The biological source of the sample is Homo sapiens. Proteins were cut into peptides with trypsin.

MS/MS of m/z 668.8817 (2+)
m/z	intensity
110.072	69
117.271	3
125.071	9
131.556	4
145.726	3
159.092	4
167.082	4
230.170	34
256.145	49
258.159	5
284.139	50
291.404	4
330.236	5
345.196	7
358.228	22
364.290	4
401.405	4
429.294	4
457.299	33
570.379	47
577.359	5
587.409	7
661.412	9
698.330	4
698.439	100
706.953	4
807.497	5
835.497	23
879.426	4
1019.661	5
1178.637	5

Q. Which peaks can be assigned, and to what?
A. imm H at 110.072, imm W at 159.092, cleaved tag at 230.170, int. PW-CO at 256.145, int. PW at 284.139, a1 at 330.236, b1 at 358.228, b2 at 457.299, b3 at 570.379, b4 at 698.439, a5 at 807.497, b5 at 835.497

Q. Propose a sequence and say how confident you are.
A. [TMT6plex]-QVLQHPWVT (95%)

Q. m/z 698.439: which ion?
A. The ion at m/z 698.439 is b4, corresponding to the first 4 residues (QVLQ), charge 1+.

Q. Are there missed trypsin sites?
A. No, none.

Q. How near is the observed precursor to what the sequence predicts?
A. The calculated m/z comes out at 668.8824, for an error of -1.0 ppm.